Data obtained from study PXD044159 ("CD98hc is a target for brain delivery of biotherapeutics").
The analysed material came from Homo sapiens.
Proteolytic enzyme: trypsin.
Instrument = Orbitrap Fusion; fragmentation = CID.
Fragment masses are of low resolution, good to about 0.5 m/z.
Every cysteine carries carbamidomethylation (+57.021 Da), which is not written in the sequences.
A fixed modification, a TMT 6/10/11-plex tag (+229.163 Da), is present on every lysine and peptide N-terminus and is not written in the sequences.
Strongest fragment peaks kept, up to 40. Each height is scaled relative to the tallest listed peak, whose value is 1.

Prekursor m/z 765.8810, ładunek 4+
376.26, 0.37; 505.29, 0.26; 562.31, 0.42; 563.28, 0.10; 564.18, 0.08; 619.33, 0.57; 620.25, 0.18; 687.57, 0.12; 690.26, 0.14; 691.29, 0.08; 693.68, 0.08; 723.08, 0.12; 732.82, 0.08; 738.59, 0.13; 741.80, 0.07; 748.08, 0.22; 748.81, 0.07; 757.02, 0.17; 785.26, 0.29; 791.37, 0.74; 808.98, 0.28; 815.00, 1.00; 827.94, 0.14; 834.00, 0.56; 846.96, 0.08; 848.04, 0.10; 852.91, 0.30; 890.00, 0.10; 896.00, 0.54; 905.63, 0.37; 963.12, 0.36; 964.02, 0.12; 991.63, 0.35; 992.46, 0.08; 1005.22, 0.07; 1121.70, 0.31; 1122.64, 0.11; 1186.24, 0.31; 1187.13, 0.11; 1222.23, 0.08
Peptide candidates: {"VELCAQGSADLAHLDDGPYEAGGEK": "99%"}
Elemental formula: C125[13C]8H208N32[15N]2O46S | Monoisotopic mass: 3059.4912 Da | Precursor mass error: +1.2 ppm | Share of listed intensity explained: 54% | Bonds covered: 13 of 24 | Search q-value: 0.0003 | Source protein: Integrin alpha-7 (ITGA7, Q13683) | Protein positions: 228-252 | Protein's organism: Homo sapiens | Neutral mass: 3059.495 Da
Identified fragments:
376.26, 0.37 [y1]; 505.29, 0.26 [y2]; 562.31, 0.42 [y3]; 563.28, 0.10 [y3 M+1]; 564.18, 0.08 [unassigned]; 619.33, 0.57 [y4]; 620.25, 0.18 [y4 M+1]; 687.57, 0.12 [b11^2+]; 690.26, 0.14 [y5]; 691.29, 0.08 [y5 M+1]; 693.68, 0.08 [unassigned]; 723.08, 0.12 [b12^2+]; 732.82, 0.08 [unassigned]; 738.59, 0.13 [unassigned]; 741.80, 0.07 [unassigned]; 748.08, 0.22 [unassigned]; 748.81, 0.07 [unassigned]; 757.02, 0.17 [unassigned]; 785.26, 0.29 [unassigned]; 791.37, 0.74 [b13^2+]; 808.98, 0.28 [y13^2+]; 815.00, 1.00 [unassigned]; 827.94, 0.14 [unassigned]; 834.00, 0.56 [unassigned]; 846.96, 0.08 [unassigned]; 848.04, 0.10 [b14^2+]; 852.91, 0.30 [unassigned]; 890.00, 0.10 [unassigned]; 896.00, 0.54 [unassigned]; 905.63, 0.37 [b15^2+]; 963.12, 0.36 [b16^2+]; 964.02, 0.12 [unassigned]; 991.63, 0.35 [b17^2+]; 992.46, 0.08 [unassigned]; 1005.22, 0.07 [unassigned]; 1121.70, 0.31 [b19^2+]; 1122.64, 0.11 [unassigned]; 1186.24, 0.31 [b20^2+]; 1187.13, 0.11 [unassigned]; 1222.23, 0.08 [unassigned]